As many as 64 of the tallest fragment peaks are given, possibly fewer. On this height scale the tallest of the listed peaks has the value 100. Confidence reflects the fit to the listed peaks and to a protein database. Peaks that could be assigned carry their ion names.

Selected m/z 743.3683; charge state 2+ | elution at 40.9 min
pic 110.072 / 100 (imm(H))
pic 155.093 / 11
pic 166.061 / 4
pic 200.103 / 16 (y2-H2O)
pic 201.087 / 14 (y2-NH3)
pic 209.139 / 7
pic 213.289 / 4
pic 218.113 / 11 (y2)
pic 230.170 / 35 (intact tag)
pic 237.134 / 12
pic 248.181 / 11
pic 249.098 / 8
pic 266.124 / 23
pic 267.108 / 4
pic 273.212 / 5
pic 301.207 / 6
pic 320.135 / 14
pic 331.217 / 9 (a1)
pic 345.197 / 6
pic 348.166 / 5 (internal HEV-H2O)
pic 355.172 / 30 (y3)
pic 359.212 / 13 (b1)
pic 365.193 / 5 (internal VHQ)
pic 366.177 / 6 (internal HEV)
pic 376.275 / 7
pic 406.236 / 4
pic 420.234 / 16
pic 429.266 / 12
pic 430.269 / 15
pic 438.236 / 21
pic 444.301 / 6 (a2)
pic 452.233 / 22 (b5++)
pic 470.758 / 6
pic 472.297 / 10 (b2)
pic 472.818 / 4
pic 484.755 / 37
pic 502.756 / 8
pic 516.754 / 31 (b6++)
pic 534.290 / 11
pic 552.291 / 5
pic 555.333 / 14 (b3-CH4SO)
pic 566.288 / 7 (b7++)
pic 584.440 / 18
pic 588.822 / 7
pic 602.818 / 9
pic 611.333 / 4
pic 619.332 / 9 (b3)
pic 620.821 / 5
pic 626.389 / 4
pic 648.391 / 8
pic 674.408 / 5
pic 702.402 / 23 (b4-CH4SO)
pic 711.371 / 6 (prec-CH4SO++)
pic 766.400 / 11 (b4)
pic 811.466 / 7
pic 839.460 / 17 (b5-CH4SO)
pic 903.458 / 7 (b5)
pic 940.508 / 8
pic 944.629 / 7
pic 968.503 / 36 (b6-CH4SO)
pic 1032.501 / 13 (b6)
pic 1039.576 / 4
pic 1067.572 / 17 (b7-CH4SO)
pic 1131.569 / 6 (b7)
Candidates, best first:
- (+229.16)-ELM(+15.99)FHEVHQA	99%
Modifications: a TMT 6/10/11-plex tag on the N-terminus and oxidation on M3; Mass error: -4.3 ppm; Cleavages seen: 8 of 9; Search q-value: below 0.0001; Protein: Coenzyme Q10A (COQ10A, F6UE43); Residues: 241-250; Observed mass: 1484.722 Da; Stretches of unproven order: Q9-A10

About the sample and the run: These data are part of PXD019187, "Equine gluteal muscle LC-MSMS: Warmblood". Sample organism: Equus caballus. Sample details: strain: Warmblood; material: gluteus medius muscle; mixed groups: myofibrillar myopathy and control horses in one TMT10 set; extract: RIPA buffer protein extract, tryptic peptides. Protein cleavage by trypsin. Acquired on Q Exactive HF.